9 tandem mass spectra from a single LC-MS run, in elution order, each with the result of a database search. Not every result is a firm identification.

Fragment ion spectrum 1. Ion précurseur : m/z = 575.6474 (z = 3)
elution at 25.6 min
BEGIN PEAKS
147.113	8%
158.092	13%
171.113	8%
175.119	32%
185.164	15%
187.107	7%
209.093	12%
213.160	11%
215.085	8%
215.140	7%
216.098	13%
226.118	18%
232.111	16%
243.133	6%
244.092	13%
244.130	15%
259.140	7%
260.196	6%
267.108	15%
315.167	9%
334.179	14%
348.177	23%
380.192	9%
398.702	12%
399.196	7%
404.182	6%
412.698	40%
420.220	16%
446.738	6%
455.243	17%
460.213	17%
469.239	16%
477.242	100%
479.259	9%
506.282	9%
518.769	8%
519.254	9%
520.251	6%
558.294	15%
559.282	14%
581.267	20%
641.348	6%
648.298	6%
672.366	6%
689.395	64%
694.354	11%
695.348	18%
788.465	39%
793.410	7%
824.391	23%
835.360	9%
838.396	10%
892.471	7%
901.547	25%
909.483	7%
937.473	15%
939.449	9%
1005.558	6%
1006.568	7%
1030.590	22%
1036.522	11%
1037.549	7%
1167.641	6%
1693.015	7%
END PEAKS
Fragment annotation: y1-NH3 158.092, y1 175.119, internal IV-CO 185.164, internal IV 213.160, internal EI-CO 215.140, internal SQ 216.098, b2-H2O 226.118, internal EI 243.133, b2 244.130, y2-NH3 259.140, internal HE 267.108, internal SQV 315.167, b6^2 348.177, internal HEI 380.192, b7-NH3^2 404.182, b7^2 412.698, y4 420.220, y5-NH3 460.213, b8^2 469.239, y5 477.242, internal VHEI 479.259, b9^2 518.769, b5 558.294, y6-NH3 559.282, y7-NH3 672.366, y7 689.395, b6 695.348, y8 788.465, b7 824.391, y9 901.547, a8 909.483, b8 937.473, y10 1030.590, y11 1167.641
Leading candidate: DKSQVHEIVLVGGSTR
Posterior probability: 99%
Modified residues: none
Chemical formula: C73H125N23O25
Bonds covered: 9 of 15
Observed mass: 1723.920 Da

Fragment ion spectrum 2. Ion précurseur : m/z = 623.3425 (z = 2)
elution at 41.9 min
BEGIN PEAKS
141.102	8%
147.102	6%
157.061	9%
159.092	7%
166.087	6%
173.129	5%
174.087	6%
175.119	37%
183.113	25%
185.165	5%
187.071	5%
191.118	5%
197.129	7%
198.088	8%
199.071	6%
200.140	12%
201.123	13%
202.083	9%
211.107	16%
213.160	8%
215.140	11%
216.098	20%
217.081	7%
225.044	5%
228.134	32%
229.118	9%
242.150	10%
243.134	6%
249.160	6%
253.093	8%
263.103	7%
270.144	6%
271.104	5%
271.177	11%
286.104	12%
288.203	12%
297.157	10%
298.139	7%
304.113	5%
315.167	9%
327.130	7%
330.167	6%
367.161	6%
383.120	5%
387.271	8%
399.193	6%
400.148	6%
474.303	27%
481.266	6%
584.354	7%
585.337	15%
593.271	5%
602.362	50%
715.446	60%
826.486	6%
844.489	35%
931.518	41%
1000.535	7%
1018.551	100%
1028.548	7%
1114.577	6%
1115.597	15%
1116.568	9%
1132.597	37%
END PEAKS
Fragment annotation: internal NS-CO 174.087, y1 175.119, internal VL-CO 185.165, internal QS-H2O 198.088, internal SE-H2O 199.071, a2 200.140, internal NS 202.083, b2-NH3 211.107, internal VL 213.160, internal EI-CO 215.140, internal QS 216.098, internal SE 217.081, b2 228.134, internal IQ 242.150, internal EI 243.134, y2-NH3 271.177, internal SSE-H2O 286.104, y2 288.203, b3-H2O 297.157, b3-NH3 298.139, internal SSE 304.113, b3 315.167, internal SEI 330.167, y3 387.271, y4 474.303, y5-H2O 584.354, y5-NH3 585.337, y5 602.362, y6 715.446, y7-H2O 826.486, y7 844.489, y8 931.518, y9-H2O 1000.535, y9 1018.551, y10-H2O 1114.577, y10 1132.597
Leading candidate: INSSEIQSVLR
Posterior probability: 99%
Modified residues: none
Chemical formula: C52H92N16O19
Bonds covered: 10 of 10
Observed mass: 1244.670 Da

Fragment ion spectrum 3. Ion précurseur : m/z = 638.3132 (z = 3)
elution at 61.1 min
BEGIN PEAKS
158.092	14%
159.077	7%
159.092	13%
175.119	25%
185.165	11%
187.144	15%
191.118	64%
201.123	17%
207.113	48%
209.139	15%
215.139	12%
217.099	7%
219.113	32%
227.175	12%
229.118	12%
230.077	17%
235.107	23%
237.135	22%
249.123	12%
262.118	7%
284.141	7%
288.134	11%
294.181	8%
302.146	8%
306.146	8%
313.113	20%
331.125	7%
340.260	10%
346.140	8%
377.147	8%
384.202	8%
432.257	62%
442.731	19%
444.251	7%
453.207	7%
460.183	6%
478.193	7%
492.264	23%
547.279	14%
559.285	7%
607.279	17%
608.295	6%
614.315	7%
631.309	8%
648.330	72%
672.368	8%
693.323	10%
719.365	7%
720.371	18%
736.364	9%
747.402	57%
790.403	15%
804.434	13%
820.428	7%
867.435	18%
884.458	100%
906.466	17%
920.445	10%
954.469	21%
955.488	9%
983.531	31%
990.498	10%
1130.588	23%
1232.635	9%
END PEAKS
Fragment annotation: y1-NH3 158.092, internal AS 159.077, y1 175.119, a2 191.118, internal VT 201.123, internal SF-CO 207.113, internal VH-CO 209.139, internal SF-H2O 217.099, b2 219.113, internal DL 229.118, internal ND 230.077, internal SF 235.107, internal VH 237.135, internal TF 249.123, internal FN 262.118, b3-H2O 288.134, y3-NH3 302.146, b3 306.146, internal NDT-H2O 313.113, internal NDT 331.125, internal FND 377.147, internal FVH 384.202, y4 432.257, y8^2 442.731, b4 453.207, internal FNDT 478.193, y9^2 492.264, y5 547.279, y6-NH3 631.309, y6 648.330, y7 747.402, y8-NH3 867.435, y8 884.458, y9 983.531, y10 1130.588
Leading candidate: FASFNDTFVHVTDLSGR
Posterior probability: 99%
Modified residues: none
Chemical formula: C86H125N23O27
Bonds covered: 11 of 16
Observed mass: 1911.918 Da

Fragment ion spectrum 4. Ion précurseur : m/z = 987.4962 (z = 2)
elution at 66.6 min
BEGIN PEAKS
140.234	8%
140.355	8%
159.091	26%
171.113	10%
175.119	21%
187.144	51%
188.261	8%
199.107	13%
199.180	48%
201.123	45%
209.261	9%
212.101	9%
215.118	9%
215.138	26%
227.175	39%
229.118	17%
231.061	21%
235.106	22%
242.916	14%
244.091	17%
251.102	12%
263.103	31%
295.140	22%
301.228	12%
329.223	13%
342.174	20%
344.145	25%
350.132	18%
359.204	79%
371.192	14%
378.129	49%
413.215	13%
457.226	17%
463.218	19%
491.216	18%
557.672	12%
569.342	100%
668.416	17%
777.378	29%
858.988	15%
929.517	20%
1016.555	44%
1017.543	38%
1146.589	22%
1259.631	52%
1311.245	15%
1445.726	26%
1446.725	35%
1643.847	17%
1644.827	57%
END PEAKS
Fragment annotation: W immonium 159.091, y1 175.119, a2 187.144, b2 215.138, y3-NH3 342.174, y3 359.204, y5 569.342, y6 668.416, y8 929.517, y9 1016.555, y11 1259.631, y12 1445.726, y12 isotope 1446.725, y14 1643.847
Leading candidate: TLN[+0.9840]PTWNESFNVPIPSR selected as M+1
Posterior probability: 80%
Close rivals: TLNPTWNESFNVPIPSR selected as M+2 (confidence 5%)
A deamidated peptide is hard to tell from a heavier isotope of the unmodified one.
Observed mass: 1972.978 Da (M+1 peak)

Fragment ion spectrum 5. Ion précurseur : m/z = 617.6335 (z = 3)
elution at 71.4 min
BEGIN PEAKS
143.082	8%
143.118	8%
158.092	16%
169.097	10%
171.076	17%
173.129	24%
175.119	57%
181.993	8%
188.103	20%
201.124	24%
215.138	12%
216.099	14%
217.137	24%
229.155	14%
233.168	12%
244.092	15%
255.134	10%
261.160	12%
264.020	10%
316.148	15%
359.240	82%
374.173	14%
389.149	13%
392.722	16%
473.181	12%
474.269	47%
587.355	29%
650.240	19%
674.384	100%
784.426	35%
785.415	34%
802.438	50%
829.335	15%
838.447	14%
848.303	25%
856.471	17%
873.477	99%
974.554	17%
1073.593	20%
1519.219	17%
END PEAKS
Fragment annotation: y1-NH3 158.092, internal SL-CO 173.129, y1 175.119, a2 188.103, internal SL 201.124, b2 216.099, internal DQ 244.092, internal SLD 316.148, y3 359.240, y7-H2O^2 392.722, y4 474.269, y5 587.355, b6 650.240, y6 674.384, y7-H2O 784.426, y7-NH3 785.415, y7 802.438, b8-NH3 848.303, y8 873.477, y10 1073.593
Leading candidate: NTN[+0.9840]GFDQSLAQSLDAIR
Posterior probability: 90%
Modified residues: deamidation on N3
Chemical formula: C77H123N23O30
Bonds covered: 10 of 16
Observed mass: 1849.879 Da

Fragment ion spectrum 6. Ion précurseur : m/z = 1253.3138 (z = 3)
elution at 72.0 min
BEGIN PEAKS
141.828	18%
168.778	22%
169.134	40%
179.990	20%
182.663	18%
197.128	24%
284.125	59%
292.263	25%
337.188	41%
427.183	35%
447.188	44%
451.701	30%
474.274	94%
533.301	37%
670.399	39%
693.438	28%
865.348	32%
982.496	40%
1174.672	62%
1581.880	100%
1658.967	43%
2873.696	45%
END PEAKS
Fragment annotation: internal PAD 284.125, internal PPAA 337.188, internal PADY 447.188, y4 474.274, y6 670.399, y12 1174.672, y17 1581.880
Leading candidate: IDLESVYDGNAPVEVPADYKPPAAAPAPAPAPVPVMK selected as M+1
Posterior probability: 60%
Observed mass: 3756.920 Da (M+1 peak)

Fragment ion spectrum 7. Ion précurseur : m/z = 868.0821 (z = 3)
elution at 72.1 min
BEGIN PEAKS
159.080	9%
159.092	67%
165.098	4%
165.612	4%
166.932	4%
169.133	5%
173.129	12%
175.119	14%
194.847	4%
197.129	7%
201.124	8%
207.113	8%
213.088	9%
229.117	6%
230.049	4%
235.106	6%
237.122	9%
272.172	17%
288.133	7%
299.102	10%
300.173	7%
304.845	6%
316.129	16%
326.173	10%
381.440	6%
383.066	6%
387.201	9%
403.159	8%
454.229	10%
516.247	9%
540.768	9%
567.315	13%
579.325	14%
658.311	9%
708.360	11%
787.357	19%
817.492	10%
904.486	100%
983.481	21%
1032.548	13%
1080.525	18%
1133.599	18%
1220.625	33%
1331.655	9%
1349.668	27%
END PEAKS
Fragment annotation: y1 175.119, a2 207.113, b2 235.106, y2 272.172, y10^2 540.768, y7 787.357, y9 983.481, y10 1080.525
Leading candidate: AYPDLQIAYLDEEPPVAEGEEPR selected as M+1
Posterior probability: 85%
Modified residues: none
Chemical formula: C116H173N27O41
Bonds covered: 6 of 22
Observed mass: 2601.224 Da (M+1 peak)

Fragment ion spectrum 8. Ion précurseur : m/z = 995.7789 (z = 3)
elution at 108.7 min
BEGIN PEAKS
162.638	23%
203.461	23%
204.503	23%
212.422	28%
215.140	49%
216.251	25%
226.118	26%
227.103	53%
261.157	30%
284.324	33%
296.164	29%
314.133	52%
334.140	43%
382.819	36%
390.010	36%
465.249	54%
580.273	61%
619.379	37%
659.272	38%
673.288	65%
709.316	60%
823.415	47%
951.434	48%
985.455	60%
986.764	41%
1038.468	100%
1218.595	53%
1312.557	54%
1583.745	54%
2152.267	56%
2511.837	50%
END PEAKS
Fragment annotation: y2 261.157, internal PES 314.133, b3 334.140, y4 465.249, y5 580.273, y6 709.316, y8 951.434, b9 985.455, y9 1038.468
Leading candidate: FGEFGGQYVPESLM[+15.9949]DC[+57.0215]LSELEDGFNK selected as M+1
Posterior probability: 90%
Modified residues: oxidation on M14 and carbamidomethylation on C16
Chemical formula: C131H190N30O46S2
Bonds covered: 8 of 25
Observed mass: 2984.315 Da (M+1 peak)

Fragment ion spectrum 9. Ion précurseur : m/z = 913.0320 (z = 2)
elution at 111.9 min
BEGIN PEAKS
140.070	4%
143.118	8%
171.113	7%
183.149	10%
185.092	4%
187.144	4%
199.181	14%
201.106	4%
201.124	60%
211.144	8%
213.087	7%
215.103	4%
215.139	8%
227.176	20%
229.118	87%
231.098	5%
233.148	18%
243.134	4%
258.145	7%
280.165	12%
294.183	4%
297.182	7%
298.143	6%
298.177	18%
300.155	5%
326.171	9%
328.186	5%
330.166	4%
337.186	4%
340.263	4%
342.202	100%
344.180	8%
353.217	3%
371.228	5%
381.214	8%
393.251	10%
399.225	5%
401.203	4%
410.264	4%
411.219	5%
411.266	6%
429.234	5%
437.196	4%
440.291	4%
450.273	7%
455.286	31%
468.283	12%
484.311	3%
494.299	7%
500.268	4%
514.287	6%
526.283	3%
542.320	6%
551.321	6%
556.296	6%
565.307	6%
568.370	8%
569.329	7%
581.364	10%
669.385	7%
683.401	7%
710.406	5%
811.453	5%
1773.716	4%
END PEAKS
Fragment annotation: internal LG-CO 143.118, internal LG 171.113, internal PL-CO 183.149, internal LL-CO 199.181, a2 201.124, internal PL 211.144, internal ET-H2O 213.087, internal DV 215.103, y2-H2O 215.139, internal LL 227.176, b2 229.118, internal ET 231.098, y2 233.148, internal IE 243.134, internal SLG 258.145, internal VTP-H2O 280.165, internal VTP 298.177, internal GIE 300.155, internal LDV 328.186, b3 342.202, y3-H2O 344.180, internal LSLG 371.228, internal TPLS 399.225, internal GIET 401.203, internal LDVT 429.234, b4 455.286, internal PLSLG 468.283, y5-H2O 514.287, b5 568.370, internal PLSLGI 581.364, b6 683.401
Leading candidate: DLLLLDVTPLSLGIETL
Posterior probability: 85%
Modified residues: none
Chemical formula: C84H145N17O27
Bonds covered: 6 of 16
Observed mass: 1824.049 Da

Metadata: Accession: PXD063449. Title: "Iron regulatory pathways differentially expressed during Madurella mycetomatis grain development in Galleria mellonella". Material from Madurella mycetomatis was analysed. Sample details: strain: MM55; material: mycelia; treatment: iron limitation; time: 7 days; medium: iron-deplete yeast nitrogen base with glucose and glutamine, pH 6.5; extract: SDS lysate, FASP tryptic digest. Cleaved with trypsin. Data were collected with HCD fragmentation on Q Exactive.